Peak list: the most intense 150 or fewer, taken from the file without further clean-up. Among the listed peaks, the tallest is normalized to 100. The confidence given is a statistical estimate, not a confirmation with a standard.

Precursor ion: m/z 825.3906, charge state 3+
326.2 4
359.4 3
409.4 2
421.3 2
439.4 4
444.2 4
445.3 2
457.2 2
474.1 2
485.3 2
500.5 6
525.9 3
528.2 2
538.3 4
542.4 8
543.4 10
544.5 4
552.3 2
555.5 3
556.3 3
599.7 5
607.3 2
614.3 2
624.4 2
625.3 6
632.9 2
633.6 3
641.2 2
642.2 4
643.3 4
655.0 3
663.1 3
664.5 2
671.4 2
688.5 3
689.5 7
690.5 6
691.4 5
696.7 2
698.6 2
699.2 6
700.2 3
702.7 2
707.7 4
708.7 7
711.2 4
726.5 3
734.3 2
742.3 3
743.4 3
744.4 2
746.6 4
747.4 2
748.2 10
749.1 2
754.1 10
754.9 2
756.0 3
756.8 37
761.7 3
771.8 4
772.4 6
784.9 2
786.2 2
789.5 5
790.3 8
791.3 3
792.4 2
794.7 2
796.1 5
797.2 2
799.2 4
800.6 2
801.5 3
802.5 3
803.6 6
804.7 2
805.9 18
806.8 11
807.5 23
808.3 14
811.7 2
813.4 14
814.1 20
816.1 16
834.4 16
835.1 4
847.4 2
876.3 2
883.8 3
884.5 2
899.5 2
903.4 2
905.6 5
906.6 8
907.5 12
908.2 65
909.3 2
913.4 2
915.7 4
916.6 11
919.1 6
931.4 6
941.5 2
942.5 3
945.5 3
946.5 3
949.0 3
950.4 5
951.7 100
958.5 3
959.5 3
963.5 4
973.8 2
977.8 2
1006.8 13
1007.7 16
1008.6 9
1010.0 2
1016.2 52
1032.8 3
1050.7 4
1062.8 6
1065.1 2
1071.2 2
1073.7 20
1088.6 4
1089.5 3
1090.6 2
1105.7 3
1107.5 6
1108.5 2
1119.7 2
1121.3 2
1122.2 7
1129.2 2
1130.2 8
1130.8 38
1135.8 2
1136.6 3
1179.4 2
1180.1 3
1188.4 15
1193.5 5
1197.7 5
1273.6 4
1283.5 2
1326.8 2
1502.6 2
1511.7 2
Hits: {"VDNDESFGVNAEFLNFHEAVSK(+6)": "very high, 99%"}
PTMs: a heavy SILAC label on K22 | Calculated monoisotopic mass: 2473.1493 Da | Error: +0.3 ppm | Cleavages seen: 12 of 21 | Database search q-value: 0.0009 | Protein match: Uncharacterized protein YMR315W (YMR315W, Q04869) | Taxon: Saccharomyces cerevisiae | Precursor neutral mass: 2473.150 Da
Peaks accounted for:
444.2 b4
748.2 y20-18^3 or y13-17^2
754.1 y20^3
756.8 y13^2
805.9 y14^2
807.5 b7
808.3 b7+i
834.4 y15^2
908.2 y16^2
951.7 y17^2
963.5 b9
1016.2 y18^2
1050.7 y9
1073.7 y19^2
1130.8 y20^2
1188.4 y21^2
1197.7 y10
1326.8 y11
1511.7 y13

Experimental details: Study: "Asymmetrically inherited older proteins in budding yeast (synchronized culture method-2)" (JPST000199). The sample material stems from Saccharomyces cerevisiae. The study seeks yeast proteins whose older copies are preferentially retained by mother cells at division, which may contribute to replicative aging. Virgin G1 cells were grown through one synchronized cycle while newly synthesized proteins were labelled with stable-isotope amino acids; mother and daughter cells were then separated and their proteomes analysed in three datasets, each fractionated. Conditions of this sample: run type: fraction series; material: daughter cells; time: one synchronized cell cycle from virgin G1 cells; fraction: 3. Peptides were produced with trypsin as the protease. Acquisition instrument: LTQ Orbitrap. Low-resolution MS/MS; allow 0.5 m/z on fragment masses.